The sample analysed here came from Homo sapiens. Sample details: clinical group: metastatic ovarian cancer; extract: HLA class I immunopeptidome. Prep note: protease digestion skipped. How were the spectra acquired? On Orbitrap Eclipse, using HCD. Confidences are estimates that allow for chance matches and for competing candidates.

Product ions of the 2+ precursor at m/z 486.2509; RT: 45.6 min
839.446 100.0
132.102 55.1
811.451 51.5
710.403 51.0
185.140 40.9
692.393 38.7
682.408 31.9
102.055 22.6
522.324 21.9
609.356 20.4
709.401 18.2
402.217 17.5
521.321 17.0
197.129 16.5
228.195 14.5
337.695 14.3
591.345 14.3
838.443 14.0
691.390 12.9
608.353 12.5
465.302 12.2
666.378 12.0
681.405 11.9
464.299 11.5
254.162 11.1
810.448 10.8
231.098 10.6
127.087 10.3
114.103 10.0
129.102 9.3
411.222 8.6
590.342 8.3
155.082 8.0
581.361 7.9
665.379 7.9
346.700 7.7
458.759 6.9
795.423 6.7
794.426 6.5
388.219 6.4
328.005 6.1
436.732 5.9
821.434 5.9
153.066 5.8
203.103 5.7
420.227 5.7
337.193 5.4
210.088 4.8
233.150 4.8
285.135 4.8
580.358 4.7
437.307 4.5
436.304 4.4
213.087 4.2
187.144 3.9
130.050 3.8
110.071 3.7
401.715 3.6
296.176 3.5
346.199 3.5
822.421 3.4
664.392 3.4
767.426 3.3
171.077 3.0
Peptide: GPVFHSNTL - 90%
Modifications: none
Formula: C44H66N12O13
Monoisotopic mass: 970.4872 Da
Precursor mass error: +0.0 ppm
Bonds covered: 3 of 8
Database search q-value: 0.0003
Protein's organism: Homo sapiens
Neutral mass: 970.487 Da
Stretches of unproven order: G1-P2, V3-N7
Peak labels: H immonium at 110.07, a2 at 127.09, y1 at 132.10, b2 at 155.08, y2 at 233.15
Apparently also in the isolation window: RPPLGSTEL, 2+, precursor 485.27. Ions: b2 at 254.16, b4 at 464.30, b5 at 521.32, b6 at 608.35, b7 at 709.40, b8 at 838.44